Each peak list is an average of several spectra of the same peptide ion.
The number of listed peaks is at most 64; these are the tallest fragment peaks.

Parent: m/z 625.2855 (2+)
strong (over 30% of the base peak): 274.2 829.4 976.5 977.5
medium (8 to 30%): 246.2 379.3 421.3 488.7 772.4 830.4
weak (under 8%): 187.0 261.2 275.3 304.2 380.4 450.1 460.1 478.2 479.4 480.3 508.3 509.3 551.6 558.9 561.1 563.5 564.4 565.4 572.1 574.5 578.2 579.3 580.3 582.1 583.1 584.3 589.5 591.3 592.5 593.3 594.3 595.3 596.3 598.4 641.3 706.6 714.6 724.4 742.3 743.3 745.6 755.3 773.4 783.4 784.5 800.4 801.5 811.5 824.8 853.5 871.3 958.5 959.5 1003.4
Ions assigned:
379.3  y3
508.3  y4
772.4  y6
829.4  y7
976.5  y8
488.7  y8^2
274.2  b2
421.3  b3
478.2  b4
641.3  b5
742.3  b6
304.2  y2-H2O
591.3  y5-H2O
811.5  y7-H2O
958.5  y8-H2O
724.4  b6-H2O
246.2  a2
380.4  y3 13C
479.4  b4 13C
509.3  y4 13C
743.3  b6 13C
773.4  y6 13C
830.4  y7 13C
977.5  y8 13C
Interpretation: SWFGYTEGFR, confident
Modified residues: none
Elemental formula: C60H76N14O16
Theoretical neutral mass: 1248.5564 Da
Explained intensity: 78%
From protein: Sensor histidine kinase RcsC (rcsC, P0DMC5)
Residues: 275-284
Organism: Escherichia coli
Order taken from the database: S1-W2, G8-R10

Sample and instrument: The sample was prepared from Escherichia coli. Fragmentation = CID. Expect fragment mass errors of up to 0.5 m/z.